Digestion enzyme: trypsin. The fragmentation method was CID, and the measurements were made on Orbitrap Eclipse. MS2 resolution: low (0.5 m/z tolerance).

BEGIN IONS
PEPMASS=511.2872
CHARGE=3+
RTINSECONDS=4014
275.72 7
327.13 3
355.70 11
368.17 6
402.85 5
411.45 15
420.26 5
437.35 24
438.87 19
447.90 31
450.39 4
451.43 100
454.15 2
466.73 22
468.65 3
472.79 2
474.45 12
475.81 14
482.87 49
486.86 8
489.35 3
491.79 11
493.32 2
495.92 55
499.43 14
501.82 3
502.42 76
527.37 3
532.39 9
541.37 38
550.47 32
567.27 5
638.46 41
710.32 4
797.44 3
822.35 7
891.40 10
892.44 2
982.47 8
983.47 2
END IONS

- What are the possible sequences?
  - (tmtpro)-FDAPSC(cam)VK(tmtpro) [very high, 99%]

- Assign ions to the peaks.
  275.72  y2 2+
355.70  y3 2+
402.85  b5-H2O 2+
438.87  y5-H2O 2+
447.90  y5 2+
451.43  y1
474.45  y6-H2O 2+
482.87  b6-H2O 2+ or y6 2+
491.79  b6 2+
550.47  y2
567.27  b2
638.46  b3
797.44  y4
982.47  b6
983.47  b6 isotope

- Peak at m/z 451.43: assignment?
  For m/z 451.43, the assignment is y1: the last residue (K), charge 1+.

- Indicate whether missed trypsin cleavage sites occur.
  None were missed.

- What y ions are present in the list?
  y1, y2, y3, y4 and y5.

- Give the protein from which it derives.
  Synaptophysin (Syp, Q62277), residues 82 to 89.